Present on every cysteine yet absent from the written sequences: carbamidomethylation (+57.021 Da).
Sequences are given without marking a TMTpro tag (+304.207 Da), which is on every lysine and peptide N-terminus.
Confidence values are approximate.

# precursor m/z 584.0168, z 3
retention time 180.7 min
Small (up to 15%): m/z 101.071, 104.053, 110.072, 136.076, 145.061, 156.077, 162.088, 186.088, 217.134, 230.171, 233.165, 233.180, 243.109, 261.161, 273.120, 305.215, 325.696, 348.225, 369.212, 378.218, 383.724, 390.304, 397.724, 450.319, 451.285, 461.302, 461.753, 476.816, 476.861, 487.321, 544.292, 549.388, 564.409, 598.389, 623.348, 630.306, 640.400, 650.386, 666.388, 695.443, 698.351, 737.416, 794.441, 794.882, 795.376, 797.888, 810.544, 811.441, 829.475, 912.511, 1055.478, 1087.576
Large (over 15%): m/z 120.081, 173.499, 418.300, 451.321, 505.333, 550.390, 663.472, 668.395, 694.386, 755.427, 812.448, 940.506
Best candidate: ISYSGQFLVK (very high)
Mods: only the fixed ones | Monoisotopic mass: 1749.0322 Da | Precursor error: -2.1 ppm | Intensity explained: 65% | Backbone bonds with an ion: 9 of 9 | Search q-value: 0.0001 | Protein's organism: Mus musculus | Order not fixed by the main ion series: none
Marked peaks: 101.071 (imm(Q)), 120.081 (imm(F)), 136.076 (imm(Y)), 145.061 (int SG), 186.088 (int GQ), 233.165 (int FL-28), 261.161 (int FL), 273.120 (int SGQ), 305.215 (tag ion), 390.304 (a1), 418.300 (b1), 451.321 (y1), 487.321 (b2-18), 505.333 (b2), 550.390 (y2), 640.400 (a3), 650.386 (b3-18), 663.472 (y3), 668.395 (b3), 737.416 (b4-18), 755.427 (b4), 794.441 (b5-18), 810.544 (y4), 812.448 (b5), 912.511 (a6), 940.506 (b6), 1087.576 (b7)

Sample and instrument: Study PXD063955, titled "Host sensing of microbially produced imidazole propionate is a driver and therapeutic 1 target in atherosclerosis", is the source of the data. The sample under study is from Mus musculus. Proteolysis: trypsin. The peptide ions were fragmented by HCD; the mass spectrometer was Orbitrap Fusion.